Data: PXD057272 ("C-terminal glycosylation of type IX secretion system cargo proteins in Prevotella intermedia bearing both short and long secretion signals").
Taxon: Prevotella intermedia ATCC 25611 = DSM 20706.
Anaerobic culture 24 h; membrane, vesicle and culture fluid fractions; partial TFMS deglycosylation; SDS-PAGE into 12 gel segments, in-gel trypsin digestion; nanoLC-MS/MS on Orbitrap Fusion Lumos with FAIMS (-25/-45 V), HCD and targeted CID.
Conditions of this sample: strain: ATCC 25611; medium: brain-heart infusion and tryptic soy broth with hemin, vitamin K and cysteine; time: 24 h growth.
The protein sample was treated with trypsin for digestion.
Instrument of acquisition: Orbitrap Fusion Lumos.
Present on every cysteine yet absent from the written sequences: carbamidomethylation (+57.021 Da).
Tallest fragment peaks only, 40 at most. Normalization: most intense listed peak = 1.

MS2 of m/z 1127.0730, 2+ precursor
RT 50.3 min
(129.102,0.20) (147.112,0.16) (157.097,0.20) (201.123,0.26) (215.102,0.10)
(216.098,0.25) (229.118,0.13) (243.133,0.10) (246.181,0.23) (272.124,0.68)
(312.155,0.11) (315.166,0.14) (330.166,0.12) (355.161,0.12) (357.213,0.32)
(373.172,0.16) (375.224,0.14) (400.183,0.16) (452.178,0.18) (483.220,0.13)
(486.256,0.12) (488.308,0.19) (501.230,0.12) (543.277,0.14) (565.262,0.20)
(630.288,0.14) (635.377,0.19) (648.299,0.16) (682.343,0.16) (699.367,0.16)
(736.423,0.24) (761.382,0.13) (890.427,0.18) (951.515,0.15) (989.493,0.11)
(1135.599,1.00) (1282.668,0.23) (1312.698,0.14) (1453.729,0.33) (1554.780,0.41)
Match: GVDITNVTGNFPSSQTFLEVK
Chance of being right: 95%
Modifications: none
Chemical formula: C100H157N25O34
Precursor error: -0.5 ppm
Matched intensity: 81%
Cleavages seen: 14 of 20
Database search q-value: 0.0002
Neutral mass: 2252.131 Da
Assigned peaks:
| m/z | ion |
|---|---|
| 129.10 | a(2) |
| 147.11 | y(1) |
| 157.10 | b(2) |
| 201.12 | internal VT |
| 215.10 | internal VD |
| 216.10 | internal TN |
| 229.12 | internal DI |
| 243.13 | internal LE |
| 246.18 | y(2) |
| 272.12 | b(3) |
| 312.16 | internal DIT-H2O |
| 315.17 | internal TNV |
| 330.17 | internal DIT |
| 357.21 | y(3)-H2O |
| 375.22 | y(3) |
| 400.18 | internal PSSQ |
| 486.26 | b(5) |
| 488.31 | y(4) |
| 501.23 | internal PSSQT |
| 635.38 | y(5) |
| 648.30 | internal PSSQTF |
| 682.34 | b(7)-NH3 |
| 699.37 | b(7) |
| 736.42 | y(6) |
| 951.52 | y(8) |
| 1135.60 | y(10) |
| 1282.67 | y(11) |
| 1453.73 | y(13) |
| 1554.78 | y(14) |